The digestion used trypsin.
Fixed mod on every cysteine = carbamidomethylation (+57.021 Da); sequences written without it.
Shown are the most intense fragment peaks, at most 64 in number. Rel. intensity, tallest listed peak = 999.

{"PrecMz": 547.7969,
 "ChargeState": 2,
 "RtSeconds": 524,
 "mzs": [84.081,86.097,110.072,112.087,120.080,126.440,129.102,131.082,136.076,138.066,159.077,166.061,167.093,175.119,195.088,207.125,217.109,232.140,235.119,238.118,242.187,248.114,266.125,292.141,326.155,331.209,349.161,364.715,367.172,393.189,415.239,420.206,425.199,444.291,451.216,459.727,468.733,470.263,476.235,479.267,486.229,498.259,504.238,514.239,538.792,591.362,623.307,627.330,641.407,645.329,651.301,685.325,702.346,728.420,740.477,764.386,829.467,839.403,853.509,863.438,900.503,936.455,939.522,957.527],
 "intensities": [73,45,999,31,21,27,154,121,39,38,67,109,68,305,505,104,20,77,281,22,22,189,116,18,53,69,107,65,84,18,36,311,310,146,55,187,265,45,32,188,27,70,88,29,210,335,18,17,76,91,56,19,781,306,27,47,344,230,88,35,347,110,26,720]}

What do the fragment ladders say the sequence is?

The precursor has m/z 547.7969 and charge 2+, which gives a neutral mass of 1093.579 Da.

y-ion series, C-terminus onward, starting at 19.018 (water plus a proton):
y1 175.119: +156.101 = R
y2 232.140: +57.021 = G
y3 331.209: +99.069 = V
y4 444.291: +113.082 = L/I
y5 591.362: +147.071 = F
y6 728.420: +137.058 = H
y7 829.467: +101.047 = T
y8 900.503: +71.036 = A
y9 957.527: +57.024 = G
MH+ minus the last y ion: 137.06 = H

b series, N-terminal end first, starting from the mass of a proton (1.007):
b2 195.088: +194.081 = possibly G + H (order not shown)
b3 266.125: +71.037 = A
b4 367.172: +101.047 = T
b6 651.301: +284.129 = possibly F + H (order not shown)
b7 764.386: +113.085 = L/I
Delta mass, final b ion to full peptide (MH+ minus water): 312.19 = possibly R + R

The match is the peptide HGATHFIVGR. Its calculated mass is 1093.578 Da. The steps do not tell L from I, so the letters chosen there are not shown by the ladders.

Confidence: high
Assignments: 175.12 -> y_1+, 232.14 -> y_2+, 331.21 -> y_3+, 444.29 -> y_4+, 591.36 -> y_5+, 728.42 -> y_6+, 364.72 -> y_6++, 829.47 -> y_7+, 415.24 -> y_7++, 900.50 -> y_8+, 957.53 -> y_9+, 479.27 -> y_9++, 195.09 -> b_2+, 266.13 -> b_3+, 367.17 -> b_4+, 651.30 -> b_6+, 326.16 -> b_6++, 764.39 -> b_7+, 939.52 -> y_9-H2O+, 470.26 -> y_9-H2O++, 248.11 -> b_3-H2O+, 349.16 -> b_4-H2O+, 167.09 -> a_2+, 623.31 -> a_6+, 538.79 -> precursor-H2O++, 86.10 -> immonium L/I, 110.07 -> immonium H, 112.09 -> immonium R-NH3, 120.08 -> immonium F